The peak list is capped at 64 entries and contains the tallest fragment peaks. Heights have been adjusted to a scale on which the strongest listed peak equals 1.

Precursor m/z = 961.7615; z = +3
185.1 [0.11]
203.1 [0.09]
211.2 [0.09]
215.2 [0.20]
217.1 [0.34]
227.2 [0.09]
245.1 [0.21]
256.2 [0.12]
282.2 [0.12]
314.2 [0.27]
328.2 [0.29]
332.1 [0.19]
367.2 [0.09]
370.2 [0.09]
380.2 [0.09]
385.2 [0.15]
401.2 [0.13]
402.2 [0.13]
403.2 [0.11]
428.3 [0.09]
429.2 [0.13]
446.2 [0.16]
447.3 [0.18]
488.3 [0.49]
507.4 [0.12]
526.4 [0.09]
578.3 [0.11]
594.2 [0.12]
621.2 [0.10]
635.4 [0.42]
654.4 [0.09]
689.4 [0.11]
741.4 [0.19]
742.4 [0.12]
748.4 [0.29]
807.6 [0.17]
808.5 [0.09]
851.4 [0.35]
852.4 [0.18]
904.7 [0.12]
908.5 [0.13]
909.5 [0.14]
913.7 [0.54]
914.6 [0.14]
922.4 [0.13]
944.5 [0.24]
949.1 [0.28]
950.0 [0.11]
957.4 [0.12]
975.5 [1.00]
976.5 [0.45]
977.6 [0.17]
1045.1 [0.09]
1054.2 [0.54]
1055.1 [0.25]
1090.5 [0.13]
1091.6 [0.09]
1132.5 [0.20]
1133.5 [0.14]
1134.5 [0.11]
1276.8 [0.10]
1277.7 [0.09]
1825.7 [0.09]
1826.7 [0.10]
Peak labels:
- 370.2: y3
- 507.4: y4
- 654.4: y5
- 741.4: y6
- 975.5: y8
- 488.3: y8^2+
- 1090.5: y9
- 807.6: y14^2+
- 1825.7: y16
- 913.7: y16^2+
- 949.1: y17^2+
- 1054.2: y19^2+
- 1276.8: y23^2+
- 851.4: y23^3+
- 203.1: b2
- 332.1: b3
- 429.2: b4
- 957.4: y8-18
- 1045.1: y19-18^2+
- 185.1: b2-18
- 314.2: b3-18
- 401.2: a4
- 976.5: y8 isotope
- 1091.6: y9 isotope
- 1826.7: y16 isotope
Ranking: {"DSEPFSNPLAPDGHDVDDPHSFHQSK(+8.01)": "confident, 99%"}
Molecular formula: C118[13C]6H175N33[15N]2O45; Monoisotopic mass: 2882.2623 Da; Mass error: +0.1 ppm; Taxon: Homo sapiens

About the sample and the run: Taxon: Homo sapiens. Instrument | Orbitrap Fusion. Fragment tolerance: 0.5 m/z.